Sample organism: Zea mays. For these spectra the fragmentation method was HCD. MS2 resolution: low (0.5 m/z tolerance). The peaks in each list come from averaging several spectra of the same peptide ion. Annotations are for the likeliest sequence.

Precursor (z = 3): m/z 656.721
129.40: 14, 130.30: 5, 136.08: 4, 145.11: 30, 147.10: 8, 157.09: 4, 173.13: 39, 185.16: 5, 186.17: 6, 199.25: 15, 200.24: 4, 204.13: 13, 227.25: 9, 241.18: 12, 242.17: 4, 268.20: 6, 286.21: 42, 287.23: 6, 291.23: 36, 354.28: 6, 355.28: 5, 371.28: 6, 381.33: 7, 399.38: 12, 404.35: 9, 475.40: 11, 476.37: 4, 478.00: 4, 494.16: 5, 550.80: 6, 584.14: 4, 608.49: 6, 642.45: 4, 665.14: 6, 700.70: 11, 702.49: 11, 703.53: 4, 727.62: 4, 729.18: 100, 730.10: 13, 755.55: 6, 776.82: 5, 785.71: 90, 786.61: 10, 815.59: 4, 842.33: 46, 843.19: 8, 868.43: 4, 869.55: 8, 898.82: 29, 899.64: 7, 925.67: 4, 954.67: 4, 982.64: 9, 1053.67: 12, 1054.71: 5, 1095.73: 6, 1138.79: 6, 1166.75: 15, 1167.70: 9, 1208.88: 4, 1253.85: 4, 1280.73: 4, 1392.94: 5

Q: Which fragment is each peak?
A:
147.10 y1
204.13 y2
291.23 y3
404.35 y4
475.40 y5
702.49 y8
815.59 y9
550.80 y11 2+
608.49 y12 2+
665.14 y13 2+
700.70 y14 2+
729.18 y15 2+
785.71 y16 2+
842.33 y17 2+
898.82 y18 2+
173.13 b2
286.21 b3
399.38 b4
868.43 b9
186.17 y2-H2O
268.20 b3-H2O
381.33 b4-H2O
145.11 a2
371.28 a4
476.37 y5 isotope
703.53 y8 isotope

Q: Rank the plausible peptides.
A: TALLLGAIDREIGGIAISGK, 99%

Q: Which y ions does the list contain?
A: y1, y2, y3, y4, y5, y8, y9, y11, y12, y13, y14, y15, y16, y17 and y18.

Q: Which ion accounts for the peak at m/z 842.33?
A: The signal at m/z 842.33 corresponds to y17 2+, namely the last 17 residues (LLGAIDREIGGIAISGK), charge 2+.

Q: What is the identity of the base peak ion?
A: The peak at m/z 729.18 is assigned to y15 2+, which represents the last 15 residues (GAIDREIGGIAISGK), charge 2+.

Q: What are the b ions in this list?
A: b2, b3, b4 and b9.